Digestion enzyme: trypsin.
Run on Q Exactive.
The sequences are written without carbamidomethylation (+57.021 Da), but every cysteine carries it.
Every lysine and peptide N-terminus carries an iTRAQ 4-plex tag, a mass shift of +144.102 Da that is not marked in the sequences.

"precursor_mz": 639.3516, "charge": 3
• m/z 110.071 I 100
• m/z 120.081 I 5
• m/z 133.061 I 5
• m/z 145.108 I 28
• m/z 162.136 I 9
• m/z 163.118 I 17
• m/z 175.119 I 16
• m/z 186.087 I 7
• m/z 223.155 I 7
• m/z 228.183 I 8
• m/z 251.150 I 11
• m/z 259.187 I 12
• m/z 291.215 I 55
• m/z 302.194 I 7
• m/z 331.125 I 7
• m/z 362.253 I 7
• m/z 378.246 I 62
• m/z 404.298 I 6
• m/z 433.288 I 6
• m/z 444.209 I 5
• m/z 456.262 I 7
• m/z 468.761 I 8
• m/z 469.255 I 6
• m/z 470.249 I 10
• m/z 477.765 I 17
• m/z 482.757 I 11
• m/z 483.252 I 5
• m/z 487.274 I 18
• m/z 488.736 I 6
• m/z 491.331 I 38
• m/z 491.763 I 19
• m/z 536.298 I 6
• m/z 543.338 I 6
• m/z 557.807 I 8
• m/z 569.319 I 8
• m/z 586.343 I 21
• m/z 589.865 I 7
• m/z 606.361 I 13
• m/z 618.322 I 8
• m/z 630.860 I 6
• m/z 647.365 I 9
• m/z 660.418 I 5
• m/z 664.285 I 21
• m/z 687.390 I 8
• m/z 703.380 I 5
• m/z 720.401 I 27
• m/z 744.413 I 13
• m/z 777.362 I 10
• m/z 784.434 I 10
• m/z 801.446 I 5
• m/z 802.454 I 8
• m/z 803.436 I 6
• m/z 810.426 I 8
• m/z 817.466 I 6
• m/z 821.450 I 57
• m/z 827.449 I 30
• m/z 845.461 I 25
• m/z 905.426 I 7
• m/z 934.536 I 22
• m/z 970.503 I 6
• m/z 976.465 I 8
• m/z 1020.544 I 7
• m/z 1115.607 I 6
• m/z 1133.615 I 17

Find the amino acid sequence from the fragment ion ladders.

For the precursor at m/z 639.3516 in charge state 3+, the neutral mass is 1915.033 Da.

Take water plus a proton (19.018) as the start and read the y series from the C-terminus:
y1 291.215: +272.197 = K(+144.10)
y2 378.246: +87.031 = S
y3 491.331: +113.085 = L/I
y4 606.361: +115.030 = D
y5 720.401: +114.040 = N
y6 821.450: +101.049 = T
y7 934.536: +113.086 = L/I
How far from the last y ion to MH+? 981.50 = a stretch of undetermined residues

From a start of one proton (1.007), the b ions read from the N-terminal end:
b1 302.194: +301.187 = R(+0.98) with the terminal +144.10
b3 487.274: +185.080 = a gap that could be A + N, or G + Q
b4 586.343: +99.069 = V
b5 687.390: +101.047 = T
b6 744.413: +57.023 = G
b7 845.461: +101.048 = T

Between the cleavages of b 845.461 and y 934.536, by the precursor mass: 137.05 = H

Together the steps give R[Deamidated][185.080 Da]VTGTHLTNDLSK, with each open stretch written as its mass. L = Leu or Ile.

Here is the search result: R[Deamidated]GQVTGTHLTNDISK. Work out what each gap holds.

Gap 185.080 -> GQ (185.080)
Whole peptide: calculated 1915.037 Da, measured 1915.033.

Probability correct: 0.90
Peaks accounted for: 110.071 [immonium H], 145.108 [cleaved tag], 186.087 [internal GQ], 223.155 [internal HL-CO], 251.150 [internal HL], 291.215 [y1], 302.194 [b1], 331.125 [internal TND], 378.246 [y2], 444.209 [internal LTND], 470.249 [b3-NH3], 482.757 [b8-H2O++], 483.252 [b8-NH3++], 487.274 [b3], 491.331 [y3], 491.763 [b8++], 536.298 [y8++], 569.319 [b4-NH3], 586.343 [b4], 606.361 [y4], 687.390 [b5], 703.380 [y5-NH3], 720.401 [y5], 744.413 [b6], 803.436 [y6-H2O], 817.466 [a7], 821.450 [y6], 827.449 [b7-H2O], 845.461 [b7], 934.536 [y7]